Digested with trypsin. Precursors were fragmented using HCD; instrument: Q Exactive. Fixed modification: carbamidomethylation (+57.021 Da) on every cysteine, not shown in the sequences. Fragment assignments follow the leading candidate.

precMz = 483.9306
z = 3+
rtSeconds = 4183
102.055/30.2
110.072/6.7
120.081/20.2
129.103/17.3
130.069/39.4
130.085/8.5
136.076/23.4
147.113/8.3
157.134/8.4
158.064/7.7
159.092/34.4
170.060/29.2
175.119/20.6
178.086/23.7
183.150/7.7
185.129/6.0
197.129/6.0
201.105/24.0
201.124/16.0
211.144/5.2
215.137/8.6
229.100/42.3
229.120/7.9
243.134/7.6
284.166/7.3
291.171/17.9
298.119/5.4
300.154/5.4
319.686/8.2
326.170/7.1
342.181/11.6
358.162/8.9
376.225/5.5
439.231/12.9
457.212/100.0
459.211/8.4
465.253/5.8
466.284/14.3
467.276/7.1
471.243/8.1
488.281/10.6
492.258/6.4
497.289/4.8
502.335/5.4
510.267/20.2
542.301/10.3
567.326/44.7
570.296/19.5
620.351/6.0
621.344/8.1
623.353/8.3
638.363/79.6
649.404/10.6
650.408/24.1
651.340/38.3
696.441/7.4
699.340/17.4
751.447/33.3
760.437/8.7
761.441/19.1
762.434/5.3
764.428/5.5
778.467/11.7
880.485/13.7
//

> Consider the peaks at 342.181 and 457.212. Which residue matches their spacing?
A gap of 115.031 fits aspartate (D), residue mass 115.027.

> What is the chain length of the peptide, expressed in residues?
Peptide length = 12 residues.

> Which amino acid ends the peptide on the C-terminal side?
Lysine, i.e. K.

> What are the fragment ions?
147.113: y(1)
466.284: y(3)
567.326: y(4)
284.166: y(4)^2
638.363: y(5)
319.686: y(5)^2
751.447: y(6)
376.225: y(6)^2
880.485: y(7)
497.289: y(8)^2
158.064: b(1)
229.100: b(2)
342.181: b(3)
457.212: b(4)
570.296: b(5)
699.340: b(6)
129.103: y(1)-H2O
130.085: y(1)-NH3
620.351: y(5)-H2O
621.344: y(5)-NH3
488.281: y(8)-H2O^2
130.069: a(1)
201.105: a(2)
542.301: a(5)
157.134: internal AL-CO
185.129: internal AL
201.124: internal LD-CO
215.137: internal IE-CO
229.120: internal LD
243.134: internal IE
300.154: internal ALD
358.162: internal DIE
471.243: internal LDIE
492.258: internal ATYR
102.055: imm. E
136.076: imm. Y

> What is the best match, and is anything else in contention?
[Delta:H(2)C(2)]-MALDIEIATYRK - fairly confident

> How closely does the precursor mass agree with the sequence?
Taking 483.9305 as the calculated m/z, the error equals +0.2 ppm.